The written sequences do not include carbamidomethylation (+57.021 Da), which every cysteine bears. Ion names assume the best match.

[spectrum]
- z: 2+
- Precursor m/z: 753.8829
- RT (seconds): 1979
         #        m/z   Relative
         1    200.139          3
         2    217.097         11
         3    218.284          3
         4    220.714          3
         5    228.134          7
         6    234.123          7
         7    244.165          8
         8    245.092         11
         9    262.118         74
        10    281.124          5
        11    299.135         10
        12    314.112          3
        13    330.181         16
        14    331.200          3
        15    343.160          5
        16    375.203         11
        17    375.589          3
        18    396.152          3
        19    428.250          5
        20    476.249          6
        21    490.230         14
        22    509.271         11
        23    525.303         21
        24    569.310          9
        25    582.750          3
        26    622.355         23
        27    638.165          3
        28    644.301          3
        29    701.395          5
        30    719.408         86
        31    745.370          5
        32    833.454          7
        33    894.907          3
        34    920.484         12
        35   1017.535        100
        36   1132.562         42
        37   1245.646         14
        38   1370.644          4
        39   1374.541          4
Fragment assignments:
y2	244.165
y3	331.200
y4	428.250
y5	525.303
y6	622.355
y7	719.408
y8	833.454
y9	920.484
y10	1017.535
y10²⁺	509.271
y11	1132.562
y12	1245.646
b2	262.118
b3	375.203
b4	490.230
y7-H2O	701.395
b2-NH3	245.092
a2	234.123
p-NH3²⁺	745.370
internal NI-CO	200.139
internal NI	228.134
internal PSN-H2O	281.124
internal PSN	299.135
internal NID	343.160
internal PPPPS	476.249
Ranking:
1. FNIDPSNPPPPSPK, probability 99%
PTMs: none
Calculated monoisotopic mass: 1505.7514 Da
Precursor error: -0.1 ppm
Bond coverage: 11 of 13
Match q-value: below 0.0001
Protein match: Exocyst complex component SEC5 (CTHT_0033650, G0S5U5)
Measured neutral mass: 1505.751 Da

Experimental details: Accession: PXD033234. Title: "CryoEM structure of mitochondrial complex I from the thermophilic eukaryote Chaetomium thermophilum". Source species: Thermochaetoides thermophila. Conditions of this sample: material: purified mitochondrial complex I. Digest: trypsin. Peptides were fragmented with HCD and the spectra were recorded on Orbitrap Fusion Lumos.